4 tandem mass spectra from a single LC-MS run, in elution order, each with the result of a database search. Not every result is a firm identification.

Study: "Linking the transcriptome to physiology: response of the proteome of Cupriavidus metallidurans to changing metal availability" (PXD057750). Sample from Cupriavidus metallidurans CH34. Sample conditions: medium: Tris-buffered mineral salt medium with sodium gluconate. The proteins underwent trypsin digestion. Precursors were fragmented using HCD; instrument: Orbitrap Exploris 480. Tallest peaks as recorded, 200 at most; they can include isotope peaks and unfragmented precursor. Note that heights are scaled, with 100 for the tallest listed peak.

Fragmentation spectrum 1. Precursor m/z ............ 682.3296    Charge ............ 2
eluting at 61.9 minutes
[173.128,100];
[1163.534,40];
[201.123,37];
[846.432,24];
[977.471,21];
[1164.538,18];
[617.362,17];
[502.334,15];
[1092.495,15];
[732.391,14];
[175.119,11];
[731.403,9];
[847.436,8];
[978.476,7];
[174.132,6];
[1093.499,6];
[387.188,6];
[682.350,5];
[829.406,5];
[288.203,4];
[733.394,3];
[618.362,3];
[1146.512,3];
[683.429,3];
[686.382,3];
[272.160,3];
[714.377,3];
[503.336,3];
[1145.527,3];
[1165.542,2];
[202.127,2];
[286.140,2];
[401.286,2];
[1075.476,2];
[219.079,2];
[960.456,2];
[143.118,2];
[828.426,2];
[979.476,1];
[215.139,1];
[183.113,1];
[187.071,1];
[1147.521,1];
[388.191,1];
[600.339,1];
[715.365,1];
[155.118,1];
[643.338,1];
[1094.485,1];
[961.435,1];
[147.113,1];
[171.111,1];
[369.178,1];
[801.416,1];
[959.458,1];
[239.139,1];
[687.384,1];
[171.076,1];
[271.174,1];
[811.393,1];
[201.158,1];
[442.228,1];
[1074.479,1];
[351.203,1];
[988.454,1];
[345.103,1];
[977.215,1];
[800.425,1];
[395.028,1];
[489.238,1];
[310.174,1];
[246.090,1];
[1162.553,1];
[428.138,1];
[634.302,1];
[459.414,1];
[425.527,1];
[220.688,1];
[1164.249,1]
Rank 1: TVADMNN(+0.98)DTILR
Probability correct: 0.65
Other possibilities: TVADMN(+0.98)NDTILR 0.35
Peak labels for the leading candidate: internal-VA-CO 143.118, internal-VA 171.111, a2 173.128, a2 M+1 174.132, y1 175.119, b2-H2O 183.113, internal-AD 187.071, b2 201.123, b2 M+1 202.127, internal-TI 215.139, internal-MN 246.090, y2-NH3 271.174, b3 272.160, internal-VAD 286.140, y2 288.203, internal-NN(+0.98)D 345.103, b4-H2O 369.178, b4 387.188, b4 M+1 388.191, y3 401.286, y8²⁺ 489.238, y4 502.334, y4 M+1 503.336, y5-NH3 600.339, y5 617.362, y5 M+1 618.362, y6-H2O 714.377, y6-NH3 715.365, y6 732.391, y6 M+1 733.394, y7-H2O 828.426, y7-NH3 829.406, y7 846.432, y7 M+1 847.436, y8-H2O 959.458, y8 977.471, y8 M+1 978.476, y8 M+2 979.476, y9-H2O 1074.479, y9-NH3 1075.476, y9 1092.495, y9 M+1 1093.499, y10-H2O 1145.527, y10-NH3 1146.512, y10-NH3 M+1 1147.521, y10 1163.534, y10 M+1 1164.538, y10 M+2 1165.542

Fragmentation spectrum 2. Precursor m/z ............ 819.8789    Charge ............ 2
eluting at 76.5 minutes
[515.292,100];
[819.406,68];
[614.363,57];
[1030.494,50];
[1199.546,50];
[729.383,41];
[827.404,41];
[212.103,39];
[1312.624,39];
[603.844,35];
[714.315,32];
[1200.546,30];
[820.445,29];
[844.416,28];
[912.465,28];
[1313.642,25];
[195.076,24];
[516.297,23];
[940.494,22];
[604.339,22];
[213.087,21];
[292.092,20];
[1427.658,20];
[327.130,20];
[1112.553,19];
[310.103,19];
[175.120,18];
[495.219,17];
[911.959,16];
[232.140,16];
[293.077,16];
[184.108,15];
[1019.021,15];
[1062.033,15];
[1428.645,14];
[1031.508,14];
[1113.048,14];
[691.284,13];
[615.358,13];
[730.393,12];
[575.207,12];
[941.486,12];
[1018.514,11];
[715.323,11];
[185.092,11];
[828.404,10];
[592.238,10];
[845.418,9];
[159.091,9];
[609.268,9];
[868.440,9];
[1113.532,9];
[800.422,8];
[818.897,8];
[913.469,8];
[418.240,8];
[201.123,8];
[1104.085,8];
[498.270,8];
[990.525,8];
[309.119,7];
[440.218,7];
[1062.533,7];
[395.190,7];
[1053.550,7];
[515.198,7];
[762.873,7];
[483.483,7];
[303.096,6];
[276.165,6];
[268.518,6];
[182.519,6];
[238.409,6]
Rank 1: unidentified

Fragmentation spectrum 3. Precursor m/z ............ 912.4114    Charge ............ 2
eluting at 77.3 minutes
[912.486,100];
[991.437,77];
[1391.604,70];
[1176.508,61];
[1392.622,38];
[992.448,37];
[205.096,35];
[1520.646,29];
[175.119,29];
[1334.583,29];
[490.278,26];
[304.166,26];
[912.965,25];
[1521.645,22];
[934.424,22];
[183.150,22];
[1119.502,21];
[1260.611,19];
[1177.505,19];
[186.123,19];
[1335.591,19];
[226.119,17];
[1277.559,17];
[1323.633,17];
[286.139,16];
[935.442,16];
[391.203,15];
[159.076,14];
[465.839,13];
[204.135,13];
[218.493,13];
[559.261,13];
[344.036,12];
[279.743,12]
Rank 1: FGVEGGTGQGGSH(+15.99)M(+15.99)PFAR
Probability correct: 0.70
Other possibilities: another sequence or form 0.30
Peak labels: internal-GT 159.076, y1 175.119, b2 205.096, internal-GVE 286.139, b3 304.166, y4 490.278, y8 934.424, y9 991.437, y9 M+1 992.448, y10 1119.502, y11 1176.508, y11 M+1 1177.505, y12 1277.559, y13 1334.583, y13 M+1 1335.591, y14 1391.604, y15 1520.646, y15 M+1 1521.645

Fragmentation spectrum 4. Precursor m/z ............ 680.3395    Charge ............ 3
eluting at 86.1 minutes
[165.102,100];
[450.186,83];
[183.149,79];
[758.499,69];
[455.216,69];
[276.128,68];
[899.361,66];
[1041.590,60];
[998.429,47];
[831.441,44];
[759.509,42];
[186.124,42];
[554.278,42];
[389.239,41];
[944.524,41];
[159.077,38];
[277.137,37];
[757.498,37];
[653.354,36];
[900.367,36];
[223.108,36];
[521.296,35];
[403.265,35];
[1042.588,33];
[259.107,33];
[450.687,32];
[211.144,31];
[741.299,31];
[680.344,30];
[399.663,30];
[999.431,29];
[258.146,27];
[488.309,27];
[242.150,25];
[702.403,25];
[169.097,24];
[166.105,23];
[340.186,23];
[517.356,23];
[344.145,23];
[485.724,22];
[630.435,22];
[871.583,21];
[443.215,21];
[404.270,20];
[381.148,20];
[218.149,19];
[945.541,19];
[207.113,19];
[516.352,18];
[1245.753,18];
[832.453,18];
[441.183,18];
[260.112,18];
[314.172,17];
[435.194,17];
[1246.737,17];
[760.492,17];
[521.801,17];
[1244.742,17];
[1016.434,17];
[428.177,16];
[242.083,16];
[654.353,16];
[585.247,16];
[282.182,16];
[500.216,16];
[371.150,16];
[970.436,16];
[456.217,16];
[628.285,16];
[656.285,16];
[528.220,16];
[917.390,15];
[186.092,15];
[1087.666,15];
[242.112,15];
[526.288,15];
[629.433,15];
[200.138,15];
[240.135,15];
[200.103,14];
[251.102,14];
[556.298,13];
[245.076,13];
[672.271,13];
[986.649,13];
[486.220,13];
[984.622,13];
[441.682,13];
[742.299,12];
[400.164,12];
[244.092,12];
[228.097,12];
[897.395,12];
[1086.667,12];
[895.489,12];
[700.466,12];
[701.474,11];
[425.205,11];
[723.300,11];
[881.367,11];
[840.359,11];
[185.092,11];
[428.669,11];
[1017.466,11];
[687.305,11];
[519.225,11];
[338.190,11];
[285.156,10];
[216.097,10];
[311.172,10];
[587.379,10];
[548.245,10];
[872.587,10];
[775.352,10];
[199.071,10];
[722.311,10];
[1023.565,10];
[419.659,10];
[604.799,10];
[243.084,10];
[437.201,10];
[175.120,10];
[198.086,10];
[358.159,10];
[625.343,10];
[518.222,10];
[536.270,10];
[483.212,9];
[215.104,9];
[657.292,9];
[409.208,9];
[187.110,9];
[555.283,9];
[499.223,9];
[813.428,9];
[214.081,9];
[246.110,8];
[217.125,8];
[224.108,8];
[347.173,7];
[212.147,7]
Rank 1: TGSS(-18.01)GFHQDVPLEDVVIEK
Probability correct: 0.35
Other possibilities: TGS(-18.01)SGFHQDVPLEDVVIEK 0.35; TGSSGFHQD(-18.01)VPLEDVVIEK 0.10; another sequence or form 0.20
Peak labels for the leading candidate: b2 159.077, internal-GSS(-18.01) 214.081, b3-H2O 228.097, b3 246.110, y2-H2O 258.146, internal-DVV 314.172, internal-PLE 340.186, internal-EDV 344.145, internal-LED 358.159, y3 389.239, b9-H2O²⁺ 441.183, b9-H2O²⁺ M+1 441.682, internal-EDVV 443.215, b9²⁺ 450.186, b9²⁺ M+1 450.687, internal-PLED 455.216, internal-PLED M+1 456.217, y4 488.309, b6 519.225, y9²⁺ 521.296, y9²⁺ M+1 521.801, internal-FHQD 528.220, b11²⁺ 548.245, internal-PLEDV 554.278, internal-PLEDV M+1 555.283, y5 587.379, b12²⁺ 604.799, a7 628.285, internal-PLEDVV 653.354, internal-PLEDVV M+1 654.353, b7 656.285, b7 M+1 657.292, p³⁺ 680.344, y6 702.403, y7-H2O 813.428, y7 831.441, b9-H2O 881.367, b9 899.361, b9 M+1 900.367, y8 944.524, a10 970.436, b10 998.429, b10 M+1 999.431, y9-H2O 1023.565, y9 1041.590, y9 M+1 1042.588